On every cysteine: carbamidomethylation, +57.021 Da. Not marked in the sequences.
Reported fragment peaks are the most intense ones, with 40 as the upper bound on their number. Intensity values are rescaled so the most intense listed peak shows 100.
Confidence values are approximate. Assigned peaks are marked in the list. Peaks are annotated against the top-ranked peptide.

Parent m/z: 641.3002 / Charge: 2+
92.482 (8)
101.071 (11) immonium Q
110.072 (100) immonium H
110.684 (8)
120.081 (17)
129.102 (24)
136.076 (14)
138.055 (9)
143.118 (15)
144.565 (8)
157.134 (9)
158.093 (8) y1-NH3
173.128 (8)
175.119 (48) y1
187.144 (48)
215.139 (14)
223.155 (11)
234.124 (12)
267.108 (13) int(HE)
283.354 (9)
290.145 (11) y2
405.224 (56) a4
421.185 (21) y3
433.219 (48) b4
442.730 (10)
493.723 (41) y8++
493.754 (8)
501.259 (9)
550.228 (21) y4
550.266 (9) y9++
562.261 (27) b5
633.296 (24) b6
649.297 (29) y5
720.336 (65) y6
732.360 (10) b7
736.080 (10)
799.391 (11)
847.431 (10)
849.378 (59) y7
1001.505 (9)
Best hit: (pyro)-QALHEAVEMDR (confidence 0.99)
Modifications: cyclisation to pyroglutamate on the N-terminus
Explained intensity: 68%
Bonds covered: 9 of 10

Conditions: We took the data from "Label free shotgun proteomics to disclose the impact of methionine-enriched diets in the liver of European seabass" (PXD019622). Origin (species): Dicentrarchus labrax. Recorded for this sample: material: liver; time: 85 days of feeding. The peptides come from proteins digested with trypsin. Analysis was carried out on Q Exactive.